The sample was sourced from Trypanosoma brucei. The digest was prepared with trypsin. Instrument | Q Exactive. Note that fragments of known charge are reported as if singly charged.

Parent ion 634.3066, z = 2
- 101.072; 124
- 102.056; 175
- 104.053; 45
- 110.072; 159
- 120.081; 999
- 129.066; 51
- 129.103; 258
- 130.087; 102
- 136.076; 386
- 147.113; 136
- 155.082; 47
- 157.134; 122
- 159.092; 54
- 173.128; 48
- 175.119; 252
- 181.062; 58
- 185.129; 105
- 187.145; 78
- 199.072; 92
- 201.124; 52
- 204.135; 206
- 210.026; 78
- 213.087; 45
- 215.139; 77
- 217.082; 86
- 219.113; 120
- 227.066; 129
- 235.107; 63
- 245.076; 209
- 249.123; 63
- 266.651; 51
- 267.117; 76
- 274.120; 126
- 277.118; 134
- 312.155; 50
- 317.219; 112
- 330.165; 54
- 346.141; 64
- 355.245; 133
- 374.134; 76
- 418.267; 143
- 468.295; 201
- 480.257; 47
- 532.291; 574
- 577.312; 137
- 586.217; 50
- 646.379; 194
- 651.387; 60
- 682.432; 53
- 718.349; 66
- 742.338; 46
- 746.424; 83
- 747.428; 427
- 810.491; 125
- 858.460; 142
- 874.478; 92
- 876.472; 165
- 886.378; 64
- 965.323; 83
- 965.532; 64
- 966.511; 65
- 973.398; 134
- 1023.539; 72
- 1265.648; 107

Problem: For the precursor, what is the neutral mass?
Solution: 1266.599 Da; that is (m/z − 1.00728) times 2.

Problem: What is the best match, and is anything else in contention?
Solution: EDFETIDTLGK
Match probability: 0.99
Other possibilities: nothing close

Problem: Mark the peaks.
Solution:
147.113	y1
204.135	y2
317.219	y3
418.267	y4
646.379	y6
747.428	y7
876.472	y8
1023.539	y9
245.076	b2
129.103	y1-H2O
130.087	y1-NH3
858.460	y8-H2O
227.066	b2-H2O
374.134	b3-H2O
102.056	a1
217.082	a2
312.155	int. TID-H2O
330.165	int. TID
120.081	immonium F

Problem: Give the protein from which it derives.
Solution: Serine/threonine-protein kinase, putative (Tb03.48O8.470, Q582V7), residues 59 to 69.